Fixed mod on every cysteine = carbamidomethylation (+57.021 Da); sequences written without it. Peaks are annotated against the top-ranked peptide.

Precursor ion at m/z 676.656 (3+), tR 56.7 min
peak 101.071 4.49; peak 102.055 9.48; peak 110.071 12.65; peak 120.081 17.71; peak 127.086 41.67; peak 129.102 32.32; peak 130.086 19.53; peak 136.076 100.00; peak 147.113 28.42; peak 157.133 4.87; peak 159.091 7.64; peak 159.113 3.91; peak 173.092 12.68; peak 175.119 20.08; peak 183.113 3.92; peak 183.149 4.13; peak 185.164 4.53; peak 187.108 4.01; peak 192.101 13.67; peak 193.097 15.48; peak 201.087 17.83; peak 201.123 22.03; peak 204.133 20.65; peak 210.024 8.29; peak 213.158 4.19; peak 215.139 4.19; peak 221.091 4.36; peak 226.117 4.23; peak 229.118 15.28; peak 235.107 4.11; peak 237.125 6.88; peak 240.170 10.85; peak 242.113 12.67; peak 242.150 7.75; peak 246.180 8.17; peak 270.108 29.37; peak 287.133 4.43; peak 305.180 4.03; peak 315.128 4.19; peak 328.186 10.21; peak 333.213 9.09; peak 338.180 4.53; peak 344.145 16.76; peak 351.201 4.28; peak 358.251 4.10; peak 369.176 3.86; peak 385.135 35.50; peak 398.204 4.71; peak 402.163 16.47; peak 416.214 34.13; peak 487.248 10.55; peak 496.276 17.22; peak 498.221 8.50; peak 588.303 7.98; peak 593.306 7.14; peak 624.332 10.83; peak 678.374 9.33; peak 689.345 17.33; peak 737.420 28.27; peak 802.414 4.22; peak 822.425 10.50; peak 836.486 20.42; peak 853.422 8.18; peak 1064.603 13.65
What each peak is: 136.076 Imm-Y, 416.214 y4, 129.102 y1-H2O, 270.108 int PDG, 147.113 y1, 204.133 y2, 130.086 y1-NH3, 689.345 y7, 193.097 a2, 487.248 y5, 102.055 Imm-E, 588.303 y6, 593.306 y12-NH3++, 398.204 y4-H2O, 221.091 b2, 315.128 int NAE, 187.108 y2-NH3
Ranking:
1. GYYGNAEATAEVITTAPDGK - probable
Modifications: none
Calculated monoisotopic mass: 2026.9484 Da
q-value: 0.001
Protein match: Long-chain acyl-CoA synthetase 3 (U5TRJ3)
Precursor neutral mass: 2026.946 Da
Stretches of unproven order: G1-Y2, Y3-I13, P17-D18

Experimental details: Taxon: Phaeodactylum tricornutum. The digest was prepared with trypsin. Instrument: Q Exactive HF, HCD.